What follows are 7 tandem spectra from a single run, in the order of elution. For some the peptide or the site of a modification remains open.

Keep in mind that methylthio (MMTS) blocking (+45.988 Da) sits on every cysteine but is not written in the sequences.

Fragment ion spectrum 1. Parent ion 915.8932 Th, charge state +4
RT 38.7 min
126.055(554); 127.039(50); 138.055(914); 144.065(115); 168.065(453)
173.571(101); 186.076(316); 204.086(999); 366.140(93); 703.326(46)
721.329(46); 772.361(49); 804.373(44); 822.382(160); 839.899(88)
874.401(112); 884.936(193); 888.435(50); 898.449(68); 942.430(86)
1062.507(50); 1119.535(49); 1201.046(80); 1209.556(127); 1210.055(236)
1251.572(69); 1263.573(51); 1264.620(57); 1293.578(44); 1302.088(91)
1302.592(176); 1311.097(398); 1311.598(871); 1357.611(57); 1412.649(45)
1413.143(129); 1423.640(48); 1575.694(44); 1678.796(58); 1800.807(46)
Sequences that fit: none found

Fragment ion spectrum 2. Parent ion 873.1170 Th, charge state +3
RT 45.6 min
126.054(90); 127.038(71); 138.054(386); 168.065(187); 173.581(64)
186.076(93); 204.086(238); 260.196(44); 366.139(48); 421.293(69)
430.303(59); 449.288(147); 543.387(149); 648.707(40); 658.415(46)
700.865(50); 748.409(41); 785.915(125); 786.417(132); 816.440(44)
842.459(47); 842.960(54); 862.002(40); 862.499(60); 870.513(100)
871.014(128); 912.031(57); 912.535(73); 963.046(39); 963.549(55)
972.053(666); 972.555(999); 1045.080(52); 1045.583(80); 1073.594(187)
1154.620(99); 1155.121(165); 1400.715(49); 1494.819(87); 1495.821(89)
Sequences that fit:
1. VVLHPN(+876.32)HSVVDIGLIK via the M+1 peak, 0.90
Mods: an N-glycan of composition HexNAc2Hex2Fuc1 on N6
Formula: C114H190N24O45
Protein: Haptoglobin (Hp, Q61646)
Explained peaks: 260.196 y2; 430.303 y4; 543.387 y5; 658.415 y6; 449.288 b4; 421.293 a4; 138.054 HexNAc fragment; 168.065 HexNAc-2H2O; 186.076 HexNAc-H2O; 204.086 HexNAc; 366.139 HexHexNAc; 870.513 Y0++; 972.053 Y1++; 1045.080 Y1+Fuc++; 1073.594 Y2++; 1154.620 Y3++; 871.014 Y0++ isotope; 972.555 Y1++ isotope; 1045.583 Y1+Fuc++ isotope; 1155.121 Y3++ isotope

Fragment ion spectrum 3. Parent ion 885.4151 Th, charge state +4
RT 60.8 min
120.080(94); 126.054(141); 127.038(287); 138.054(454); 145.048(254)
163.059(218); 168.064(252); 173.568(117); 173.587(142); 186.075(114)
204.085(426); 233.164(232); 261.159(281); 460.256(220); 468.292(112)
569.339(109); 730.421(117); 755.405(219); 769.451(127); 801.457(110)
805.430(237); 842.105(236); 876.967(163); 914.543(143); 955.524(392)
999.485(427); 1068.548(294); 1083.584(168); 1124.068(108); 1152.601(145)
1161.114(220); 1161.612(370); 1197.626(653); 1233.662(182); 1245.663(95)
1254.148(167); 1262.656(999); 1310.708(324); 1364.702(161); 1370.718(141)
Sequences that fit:
1. LFQPN(+1216.42)HTIHGFDLASINIQR via the M+1 peak, 0.90
Mods: an N-glycan of composition HexNAc2Hex5 on N5
Formula: C151H237N33O64
Protein: Lactoperoxidase (Lpo, Q5SW46)
Explained peaks: 730.421 y6; 801.457 y7; 914.543 y8; 1233.662 y11; 1370.718 y12; 261.159 b2; 233.164 a2; 138.054 HexNAc fragment; 168.064 HexNAc-2H2O; 186.075 HexNAc-H2O; 204.085 HexNAc; 842.105 Y1+++; 1161.114 Y0++; 1262.656 Y1++; 120.080 immonium F; 1161.612 Y0++ isotope

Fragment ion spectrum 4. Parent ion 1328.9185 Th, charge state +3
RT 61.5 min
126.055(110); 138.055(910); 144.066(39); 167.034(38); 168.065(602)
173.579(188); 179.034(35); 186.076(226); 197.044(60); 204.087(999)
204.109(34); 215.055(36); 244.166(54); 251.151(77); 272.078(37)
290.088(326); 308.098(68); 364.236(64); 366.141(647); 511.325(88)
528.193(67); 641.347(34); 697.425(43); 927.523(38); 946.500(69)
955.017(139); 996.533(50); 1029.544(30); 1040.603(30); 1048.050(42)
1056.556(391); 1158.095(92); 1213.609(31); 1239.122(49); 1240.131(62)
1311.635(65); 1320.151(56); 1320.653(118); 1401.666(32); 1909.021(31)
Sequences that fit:
1. LHINYNN(+2074.71)LTESVGPLPK via the M+1 peak, 0.90
Mods: an N-glycan of composition HexNAc4Hex4NeuGc2 on N7
Formula: C164H263N29O84
Protein: Lumican (Lum, P51885)
Explained peaks: 244.166 y2; 511.325 y5; 697.425 y7; 927.523 y9; 1040.603 y10; 251.151 b2; 364.236 b3; 641.347 b5; 138.055 HexNAc fragment; 144.066 HexNAc fragment; 168.065 HexNAc-2H2O; 186.076 HexNAc-H2O; 204.087 HexNAc; 290.088 NeuGc-H2O; 308.098 NeuGc; 366.141 HexHexNAc; 528.193 Hex2HexNAc; 955.017 Y0++; 1056.556 Y1++; 1158.095 Y2++; 1239.122 Y3++; 1320.151 Y4++; 1909.021 Y0; 1320.653 Y4++ isotope

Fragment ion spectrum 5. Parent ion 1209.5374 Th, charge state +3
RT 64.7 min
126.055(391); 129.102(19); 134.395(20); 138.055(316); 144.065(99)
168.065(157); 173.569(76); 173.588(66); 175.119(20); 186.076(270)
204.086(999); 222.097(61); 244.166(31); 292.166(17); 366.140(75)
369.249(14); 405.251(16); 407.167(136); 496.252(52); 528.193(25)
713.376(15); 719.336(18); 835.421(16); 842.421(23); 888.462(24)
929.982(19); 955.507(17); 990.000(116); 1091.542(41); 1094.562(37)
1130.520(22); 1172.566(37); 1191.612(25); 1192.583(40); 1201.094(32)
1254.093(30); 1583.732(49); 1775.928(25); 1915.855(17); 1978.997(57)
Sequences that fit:
1. LWLYHELSAFNGTPK carrying about 1851 Da of N-glycan of unsettled composition, 0.90
Explained peaks: 244.166 y2; 713.376 b5; 842.421 b6; 955.507 b7; 129.102 y1-H2O; 138.055 HexNAc fragment; 144.065 HexNAc fragment; 168.065 HexNAc-2H2O; 186.076 HexNAc-H2O; 204.086 HexNAc; 366.140 HexHexNAc; 528.193 Hex2HexNAc; 888.462 Y0++; 990.000 Y1++; 1091.542 Y2++; 1172.566 Y3++; 1775.928 Y0; 1978.997 Y1

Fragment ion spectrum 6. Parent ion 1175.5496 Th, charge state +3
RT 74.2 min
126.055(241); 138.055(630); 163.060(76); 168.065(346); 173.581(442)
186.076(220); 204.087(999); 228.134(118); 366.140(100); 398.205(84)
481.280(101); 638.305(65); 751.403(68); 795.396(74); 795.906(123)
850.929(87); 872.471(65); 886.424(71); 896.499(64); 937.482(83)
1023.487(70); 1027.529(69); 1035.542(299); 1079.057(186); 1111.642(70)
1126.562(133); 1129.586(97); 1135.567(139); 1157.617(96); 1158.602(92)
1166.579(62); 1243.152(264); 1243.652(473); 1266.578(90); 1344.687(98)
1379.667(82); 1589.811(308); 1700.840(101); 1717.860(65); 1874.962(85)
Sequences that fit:
1. NLTSPVGVQPILNEHTFCAGLTK plus an N-glycan near 1038 Da; its composition is open, taking the precursor as the M+1 isotope peak, 0.90
Explained peaks: 638.305 y6; 886.424 y8; 1023.487 y9; 1266.578 y11; 1379.667 y12; 1589.811 y14; 795.396 y14++; 1717.860 y15; 937.482 y17++; 1035.542 y19++; 1079.057 y20++; 1129.586 y21++; 228.134 b2; 896.499 b9; 1700.840 y15-NH3; 398.205 b4-H2O; 751.403 b8-NH3; 138.055 HexNAc fragment; 168.065 HexNAc-2H2O; 186.076 HexNAc-H2O; 204.087 HexNAc; 366.140 HexHexNAc; 1243.152 Y0++; 1344.687 Y1++; 481.280 internal PVGVQ; 1243.652 Y0++ isotope

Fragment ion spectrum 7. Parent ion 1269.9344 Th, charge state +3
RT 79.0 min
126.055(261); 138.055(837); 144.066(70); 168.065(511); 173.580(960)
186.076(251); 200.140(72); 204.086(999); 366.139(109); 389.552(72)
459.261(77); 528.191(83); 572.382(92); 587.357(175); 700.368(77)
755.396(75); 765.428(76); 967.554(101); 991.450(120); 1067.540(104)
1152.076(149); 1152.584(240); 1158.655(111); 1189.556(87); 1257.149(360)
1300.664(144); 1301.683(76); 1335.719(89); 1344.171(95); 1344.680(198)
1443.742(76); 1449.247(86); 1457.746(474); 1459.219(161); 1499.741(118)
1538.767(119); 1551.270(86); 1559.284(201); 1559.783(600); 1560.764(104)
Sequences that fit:
1. N(+892.32)LSSPLGLMAVNEEVSDNGRPFPPFVK via the M+1 peak, 0.90
Mods: an N-glycan of composition HexNAc2Hex3 on N1
Formula: C164H260N36O65S
Protein: Lactoperoxidase (Lpo, Q5SW46)
Explained peaks: 587.357 y5; 1158.655 y10; 1152.076 y21++; 1257.149 y23++; 1300.664 y24++; 1344.171 y25++; 200.140 a2; 138.055 HexNAc fragment; 144.066 HexNAc fragment; 168.065 HexNAc-2H2O; 186.076 HexNAc-H2O; 204.086 HexNAc; 366.139 HexHexNAc; 528.191 Hex2HexNAc; 1457.746 Y0++; 1559.284 Y1++; 1152.584 y21++ isotope; 1344.680 y25++ isotope; 1559.783 Y1++ isotope

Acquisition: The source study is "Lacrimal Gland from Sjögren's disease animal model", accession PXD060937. Organism of origin: Mus musculus. Lacrimal glands lysed in 8 M urea buffer, sonicated; 200 µg protein digested with trypsin/Lys-C on S-Trap; nanoLC (C18, 120 min gradient) on Orbitrap Fusion, DDA top-20 HCD, label-free quantitation. Recorded for this sample: material: lacrimal gland; strain: NOR/LtJ (NOD-derived); health: Sjögren's disease model (dry eye); time: 38 weeks of age; extract: urea lysate, S-Trap tryptic digest. For digestion, trypsin was used. Instrument: Orbitrap Fusion ETD, HCD.